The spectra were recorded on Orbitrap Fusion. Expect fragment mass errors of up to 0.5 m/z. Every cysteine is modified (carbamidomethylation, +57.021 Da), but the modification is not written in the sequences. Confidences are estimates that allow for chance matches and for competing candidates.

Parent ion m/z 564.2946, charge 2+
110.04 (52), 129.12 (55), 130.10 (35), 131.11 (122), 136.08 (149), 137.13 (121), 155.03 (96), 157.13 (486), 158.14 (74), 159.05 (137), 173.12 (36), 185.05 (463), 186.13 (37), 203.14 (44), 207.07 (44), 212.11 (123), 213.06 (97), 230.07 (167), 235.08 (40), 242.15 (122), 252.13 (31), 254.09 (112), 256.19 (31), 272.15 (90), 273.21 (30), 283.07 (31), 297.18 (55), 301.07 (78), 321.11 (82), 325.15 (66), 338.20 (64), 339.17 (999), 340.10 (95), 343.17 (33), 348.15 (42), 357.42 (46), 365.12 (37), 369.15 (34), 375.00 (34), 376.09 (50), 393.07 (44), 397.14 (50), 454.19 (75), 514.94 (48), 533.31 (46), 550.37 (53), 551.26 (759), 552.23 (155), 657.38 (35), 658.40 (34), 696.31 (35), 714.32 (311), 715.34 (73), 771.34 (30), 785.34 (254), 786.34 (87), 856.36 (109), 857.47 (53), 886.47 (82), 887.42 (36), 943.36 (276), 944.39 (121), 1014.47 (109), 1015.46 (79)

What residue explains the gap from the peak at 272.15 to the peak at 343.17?
The gap equals 71.02 and corresponds to alanine (A), which has a residue mass of 71.04.

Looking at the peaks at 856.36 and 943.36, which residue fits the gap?
The difference is 87.00, which corresponds to serine (S), residue mass 87.03.

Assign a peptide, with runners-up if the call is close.
LASAAYPDPSK[Label:13C(6)15N(2)]
How sure: secure, 99%
Could also be: n/a

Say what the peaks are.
{"Y immonium": 136.08, "y1": 155.03, "a2": 157.13, "b2": 185.05, "y2": 242.15, "b3-H2O": 254.09, "b3": 272.15, "y3-H2O": 321.11, "b4-H2O": 325.15, "y3": 339.17, "b4": 343.17, "y4": 454.19, "y5-H2O": 533.31, "y5": 551.26, "y5 13C": 552.23, "y6-H2O": 696.31, "y6": 714.32, "y6 13C": 715.34, "b8-H2O": 771.34, "y7": 785.34, "y7 13C": 786.34, "y8": 856.36, "y8 13C": 857.47, "b9": 886.47, "b9 13C": 887.42, "y9": 943.36, "y9 13C": 944.39, "y10": 1014.47, "y10 13C": 1015.46}

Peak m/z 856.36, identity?
The ion at m/z 856.36 is y8, corresponding to the last 8 residues (AAYPDPSK), charge 1+.

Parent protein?
Tyrosine--tRNA ligase, cytoplasmic (YARS1, P54577), residues 336 to 346.